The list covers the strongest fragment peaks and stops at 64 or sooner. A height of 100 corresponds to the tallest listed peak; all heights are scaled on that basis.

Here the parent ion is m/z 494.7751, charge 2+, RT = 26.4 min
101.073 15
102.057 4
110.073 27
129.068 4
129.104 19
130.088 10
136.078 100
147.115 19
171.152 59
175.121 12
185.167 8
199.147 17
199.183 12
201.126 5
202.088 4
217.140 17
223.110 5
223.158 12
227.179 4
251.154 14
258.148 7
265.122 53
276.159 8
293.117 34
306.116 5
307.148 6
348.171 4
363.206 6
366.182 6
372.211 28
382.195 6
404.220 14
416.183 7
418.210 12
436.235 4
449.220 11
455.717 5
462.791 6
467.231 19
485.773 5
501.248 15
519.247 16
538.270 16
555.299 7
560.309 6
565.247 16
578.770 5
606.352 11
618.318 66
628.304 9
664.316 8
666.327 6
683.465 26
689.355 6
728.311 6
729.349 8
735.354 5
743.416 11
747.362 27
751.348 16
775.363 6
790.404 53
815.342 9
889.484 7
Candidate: VVTENAVEK - confident, 99%
PTMs: none | Molecular formula: C42H73N11O16 | Theoretical neutral mass: 987.5237 Da | Error: +12.1 ppm | Matched intensity: 22% | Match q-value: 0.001 | Protein's organism: Carnobacterium maltaromaticum | Measured neutral mass: 987.536 Da
What each peak is:
101.073 15 unknown
102.057 4 immonium E
110.073 27 unknown
129.068 4 unknown
129.104 19 y1-H2O
130.088 10 y1-NH3
136.078 100 unknown
147.115 19 y1
171.152 59 a2
175.121 12 unknown
185.167 8 unknown
199.147 17 b2
199.183 12 unknown
201.126 5 unknown
202.088 4 unknown
217.140 17 unknown
223.110 5 unknown
223.158 12 unknown
227.179 4 unknown
251.154 14 unknown
258.148 7 y2-H2O
265.122 53 unknown
276.159 8 y2
293.117 34 unknown
306.116 5 unknown
307.148 6 unknown
348.171 4 unknown
363.206 6 unknown
366.182 6 unknown
372.211 28 unknown
382.195 6 unknown
404.220 14 unknown
416.183 7 unknown
418.210 12 unknown
436.235 4 y8-H2O²⁺
449.220 11 unknown
455.717 5 unknown
462.791 6 unknown
467.231 19 unknown
485.773 5 precursor-H2O²⁺
501.248 15 unknown
519.247 16 unknown
538.270 16 unknown
555.299 7 unknown
560.309 6 y5
565.247 16 unknown
578.770 5 unknown
606.352 11 unknown
618.318 66 unknown
628.304 9 unknown
664.316 8 unknown
666.327 6 unknown
683.465 26 unknown
689.355 6 y6
728.311 6 unknown
729.349 8 unknown
735.354 5 unknown
743.416 11 unknown
747.362 27 unknown
751.348 16 unknown
775.363 6 unknown
790.404 53 y7
815.342 9 unknown
889.484 7 unknown
Another precursor seems to contribute: HIDTAQSYM(+15.99)NER (3+, m/z 494.23): y1 175.121, b2 251.154, b3 366.182, y3 418.210, b4 467.231, b5 538.270, y4 565.247, b6 666.327, y5 728.311, y6 815.342

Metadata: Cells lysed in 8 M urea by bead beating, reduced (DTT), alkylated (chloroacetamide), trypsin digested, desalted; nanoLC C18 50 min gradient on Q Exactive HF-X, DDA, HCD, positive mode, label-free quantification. Conditions of this sample: material: bacterial cells; medium: meat simulation medium; time: exponential growth phase. Proteins were proteolysed with trypsin. Measured on Q Exactive HF-X (HCD).